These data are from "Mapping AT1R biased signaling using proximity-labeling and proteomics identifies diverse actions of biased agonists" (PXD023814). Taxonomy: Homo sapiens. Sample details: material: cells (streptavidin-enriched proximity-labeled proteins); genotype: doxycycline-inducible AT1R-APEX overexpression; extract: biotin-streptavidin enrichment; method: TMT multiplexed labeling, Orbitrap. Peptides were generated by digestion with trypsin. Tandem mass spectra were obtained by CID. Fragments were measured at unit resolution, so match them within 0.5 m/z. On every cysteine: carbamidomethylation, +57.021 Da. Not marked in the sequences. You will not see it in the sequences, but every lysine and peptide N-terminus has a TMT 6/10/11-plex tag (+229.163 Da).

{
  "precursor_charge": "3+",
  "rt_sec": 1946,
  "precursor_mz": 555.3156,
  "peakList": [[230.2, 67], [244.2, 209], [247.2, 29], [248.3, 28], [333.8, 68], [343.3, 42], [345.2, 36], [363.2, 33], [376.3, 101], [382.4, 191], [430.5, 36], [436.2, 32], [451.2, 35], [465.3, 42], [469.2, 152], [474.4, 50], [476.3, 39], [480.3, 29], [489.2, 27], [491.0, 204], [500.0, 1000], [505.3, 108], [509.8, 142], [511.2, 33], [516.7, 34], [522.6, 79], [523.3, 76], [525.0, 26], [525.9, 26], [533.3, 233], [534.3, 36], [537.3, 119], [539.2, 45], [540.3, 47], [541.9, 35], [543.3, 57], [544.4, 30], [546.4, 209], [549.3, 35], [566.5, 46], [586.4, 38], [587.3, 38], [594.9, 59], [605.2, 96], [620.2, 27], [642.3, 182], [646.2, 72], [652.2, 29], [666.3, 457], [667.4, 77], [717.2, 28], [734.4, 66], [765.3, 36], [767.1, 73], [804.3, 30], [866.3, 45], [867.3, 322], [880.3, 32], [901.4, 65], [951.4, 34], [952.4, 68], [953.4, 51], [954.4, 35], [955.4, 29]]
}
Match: HLGEPPSALGLSTR
Estimated confidence: almost certain
Mods: only the fixed ones
Precursor error: -0.4 ppm
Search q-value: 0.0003
From protein: Transmembrane protein 94 (TMEM94, Q12767)
Protein positions: 7-20
Organism: Homo sapiens
Labelled peaks: {"363.2": "y3", "382.4": "b5++", "451.2": "y9++", "476.3": "y4", "480.3": "b2", "491.0": "y10-H2O++", "500.0": "y10++", "509.8": "b8++", "533.3": "y5", "534.3": "y5 13C", "537.3": "b3", "642.3": "b11-H2O++", "646.2": "y6", "666.3": "b4", "667.4": "b4 13C", "804.3": "y8", "901.4": "y9"}